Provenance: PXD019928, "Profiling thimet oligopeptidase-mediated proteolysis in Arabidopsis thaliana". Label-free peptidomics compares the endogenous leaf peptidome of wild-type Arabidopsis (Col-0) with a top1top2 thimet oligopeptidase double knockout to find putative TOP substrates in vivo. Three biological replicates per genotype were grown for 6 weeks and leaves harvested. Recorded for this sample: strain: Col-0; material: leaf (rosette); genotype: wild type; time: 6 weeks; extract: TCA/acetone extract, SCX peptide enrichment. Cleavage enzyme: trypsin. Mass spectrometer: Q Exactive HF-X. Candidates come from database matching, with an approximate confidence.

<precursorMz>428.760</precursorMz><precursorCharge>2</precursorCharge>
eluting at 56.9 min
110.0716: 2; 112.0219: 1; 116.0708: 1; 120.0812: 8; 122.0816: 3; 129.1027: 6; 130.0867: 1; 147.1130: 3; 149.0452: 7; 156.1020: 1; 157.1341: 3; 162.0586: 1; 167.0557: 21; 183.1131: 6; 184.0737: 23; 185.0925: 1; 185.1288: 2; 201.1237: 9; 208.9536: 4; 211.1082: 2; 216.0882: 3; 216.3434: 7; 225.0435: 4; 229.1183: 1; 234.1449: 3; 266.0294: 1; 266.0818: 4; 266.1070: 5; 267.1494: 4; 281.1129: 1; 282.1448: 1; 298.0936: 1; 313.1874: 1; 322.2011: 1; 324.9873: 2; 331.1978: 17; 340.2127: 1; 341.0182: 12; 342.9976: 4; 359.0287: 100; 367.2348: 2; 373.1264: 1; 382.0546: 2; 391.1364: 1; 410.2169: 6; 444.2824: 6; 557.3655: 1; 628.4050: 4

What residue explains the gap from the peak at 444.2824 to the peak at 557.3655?
It works out to 113.0831, which fits leucine or isoleucine (L/I) (residue mass 113.0841).

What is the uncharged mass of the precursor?
Result 855.505 Da; calc: (m/z − 1.00728) × 2.

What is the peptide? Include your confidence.
EVAIIPSK (confidence 99%)

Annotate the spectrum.
331.1978 y3, 201.1237 a2, 444.2824 y4, 129.1027 y1-H2O, 628.4050 y6, 147.1130 y1, 234.1449 y2, 211.1082 b2-H2O, 313.1874 y3-H2O, 130.0867 y1-NH3, 229.1183 b2, 282.1448 b3-H2O, 557.3655 y5

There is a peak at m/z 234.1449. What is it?
m/z 234.1449 is labelled y2, which refers to the last 2 residues (SK), charge 1+.